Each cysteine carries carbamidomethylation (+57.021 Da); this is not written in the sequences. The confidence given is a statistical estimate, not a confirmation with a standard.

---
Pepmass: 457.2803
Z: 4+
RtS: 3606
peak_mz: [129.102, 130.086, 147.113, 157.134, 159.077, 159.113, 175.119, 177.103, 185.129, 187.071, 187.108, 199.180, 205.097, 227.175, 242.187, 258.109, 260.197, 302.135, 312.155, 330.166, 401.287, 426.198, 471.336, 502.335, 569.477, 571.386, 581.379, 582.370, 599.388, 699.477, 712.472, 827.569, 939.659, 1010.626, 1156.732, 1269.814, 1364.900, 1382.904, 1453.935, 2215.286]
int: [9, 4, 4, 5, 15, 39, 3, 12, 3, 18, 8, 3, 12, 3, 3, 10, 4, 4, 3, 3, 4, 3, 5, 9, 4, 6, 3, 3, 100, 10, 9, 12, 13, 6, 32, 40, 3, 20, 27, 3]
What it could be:
1) SVDAALLSEIKKTPLLK	99%
Modified residues: none
Share of listed intensity explained: 61%
Cleavages seen: 11 of 16
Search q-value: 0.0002
Source protein: Large ribosomal subunit protein eL6 (RPL6, A0A1D8PCX8)
Protein positions: 140-156
Organism: Candida albicans
Precursor neutral mass: 1825.092 Da
Peak identities: y(11) (1269.814) | a(2) (159.113) | y(10) (1156.732) | y(13) (1453.935) | y(12) (1382.904) | internal DA (187.071) | internal DA-CO (159.077) | y(7) (827.569) | internal DAA (258.109) | y(6) (699.477) | y(1)-H2O (129.102) | b(2) (187.108) | y(5) (571.386) | internal AL-CO (157.134) | y(1)-NH3 (130.086) | y(2) (260.197) | y(1) (147.113) | b(3) (302.135) | internal AL (185.129) | internal LSE (330.166) | internal LL-CO (199.180) | internal LL (227.175) | b(5)-H2O (426.198) | y(2)-H2O (242.187) | internal LSE-H2O (312.155) | y(12)-H2O (1364.900)

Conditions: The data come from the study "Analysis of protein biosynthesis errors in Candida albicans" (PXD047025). The sample originates from Candida albicans. The study develops mass spectrometry and bioinformatics pipelines to detect low-level amino acid misincorporation across the Candida albicans proteome. It compares a wild-type strain with an engineered strain that misincorporates leucine at high levels at CUG codons. Each lysate was split into 8 gel fractions, and the fractions were reinjected using exclusion lists. Conditions of this sample: strain: T0; genotype: wild type; material: cells; medium: YPD; time: exponential phase (OD 1.0-1.5). Proteins were digested with trypsin. Instrument used: Q Exactive.